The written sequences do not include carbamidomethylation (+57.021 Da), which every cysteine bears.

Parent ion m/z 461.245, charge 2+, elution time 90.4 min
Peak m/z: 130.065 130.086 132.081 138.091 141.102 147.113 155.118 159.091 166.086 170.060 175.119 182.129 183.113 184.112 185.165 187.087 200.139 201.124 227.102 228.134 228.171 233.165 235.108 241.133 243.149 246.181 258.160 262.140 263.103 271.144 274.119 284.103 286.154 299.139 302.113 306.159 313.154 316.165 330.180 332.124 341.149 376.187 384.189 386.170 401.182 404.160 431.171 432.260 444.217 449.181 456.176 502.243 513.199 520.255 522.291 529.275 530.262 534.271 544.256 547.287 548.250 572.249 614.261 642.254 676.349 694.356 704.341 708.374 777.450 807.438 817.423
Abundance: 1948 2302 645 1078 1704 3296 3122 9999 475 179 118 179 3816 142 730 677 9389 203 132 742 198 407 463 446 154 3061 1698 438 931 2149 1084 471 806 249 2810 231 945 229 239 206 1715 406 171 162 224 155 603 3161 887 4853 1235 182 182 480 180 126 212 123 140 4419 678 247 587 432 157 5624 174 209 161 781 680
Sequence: NLFDWVK [secure]
Mods: none
Calculated monoisotopic mass: 920.4756 Da
Intensity explained: 66%
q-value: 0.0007
Source protein: lactoylglutathione lyase (KK1_011382, A0A151TDQ1)
Protein positions: 32-38
Taxon: Cajanus cajan
Peak identities: 130.086 [y1-NH3] | 147.113 [y1] | 159.091 [W immonium] | 200.139 [a2] | 228.134 [b2] | 228.171 [y2-H2O] | 235.108 [int(FD-CO)] | 246.181 [y2] | 258.160 [int(WV-CO)] | 263.103 [int(FD)] | 274.119 [int(DW-CO)] | 286.154 [int(WV)] | 302.113 [int(DW)] | 376.187 [int(LFD)] | 401.182 [int(DWV)] | 432.260 [y3] | 449.181 [int(FDW)] | 529.275 [y4-H2O] | 530.262 [y4-NH3] | 547.287 [y4] | 548.250 [int(FDWV)] | 676.349 [y5-H2O] | 694.356 [y5] | 807.438 [y6]

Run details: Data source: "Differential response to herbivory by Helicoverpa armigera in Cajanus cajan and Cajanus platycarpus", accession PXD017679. The sample under study is from Cajanus cajan. Conditions of this sample: material: leaf. Digestion enzyme: trypsin. Data were collected on Q Exactive HF.